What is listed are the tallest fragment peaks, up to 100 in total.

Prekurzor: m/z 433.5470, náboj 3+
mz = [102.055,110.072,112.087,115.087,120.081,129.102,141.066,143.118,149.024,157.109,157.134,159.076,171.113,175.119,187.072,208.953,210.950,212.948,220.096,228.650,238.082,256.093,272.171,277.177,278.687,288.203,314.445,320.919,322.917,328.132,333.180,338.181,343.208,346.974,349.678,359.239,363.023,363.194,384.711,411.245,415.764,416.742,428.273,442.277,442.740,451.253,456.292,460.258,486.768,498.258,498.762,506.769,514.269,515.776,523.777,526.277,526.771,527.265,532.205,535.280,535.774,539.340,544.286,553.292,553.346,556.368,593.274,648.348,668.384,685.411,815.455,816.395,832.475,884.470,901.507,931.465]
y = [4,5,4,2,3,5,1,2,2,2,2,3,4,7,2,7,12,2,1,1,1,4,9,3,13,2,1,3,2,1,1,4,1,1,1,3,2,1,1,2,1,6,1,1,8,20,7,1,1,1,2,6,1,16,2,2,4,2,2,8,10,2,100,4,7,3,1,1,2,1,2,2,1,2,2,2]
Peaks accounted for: [(175.12, "y1"), (272.17, "y2"), (428.27, "y3"), (556.37, "y4"), (278.69, "y4++"), (685.41, "y5"), (343.21, "y5++"), (832.48, "y6"), (416.74, "y6++"), (593.27, "y9++"), (171.11, "b2"), (157.11, "y1-H2O"), (411.25, "y3-NH3"), (539.34, "y4-NH3"), (668.38, "y5-NH3"), (815.46, "y6-NH3"), (901.51, "y7-H3PO4"), (451.25, "y7-H3PO4++"), (515.78, "y8-H3PO4++"), (544.29, "y9-H3PO4++"), (143.12, "a2"), (159.08, "internal GE-CO"), (187.07, "internal GE"), (102.06, "imm E"), (112.09, "imm R-NH3"), (120.08, "imm F")]
Rank 1: LGES[+79.9663]FEKRPR
Probability correct: 99%
Formula: C53H88N17O19P | Monoisotopic mass: 1297.6180 Da | Share of listed intensity explained: 59% | Backbone bonds with an ion: 8 of 9 | Taxon: Homo sapiens | Precursor neutral mass: 1297.619 Da | Order not shown by the fragments: E3-S4

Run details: Sampled organism(s): Homo sapiens. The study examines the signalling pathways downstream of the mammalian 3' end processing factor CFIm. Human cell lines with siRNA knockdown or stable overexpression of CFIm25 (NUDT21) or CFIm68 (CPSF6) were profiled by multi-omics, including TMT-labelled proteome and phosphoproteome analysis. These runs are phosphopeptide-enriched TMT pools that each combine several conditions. Recorded for this sample: material: cultured cells (cell line). Spectra from Q Exactive HF.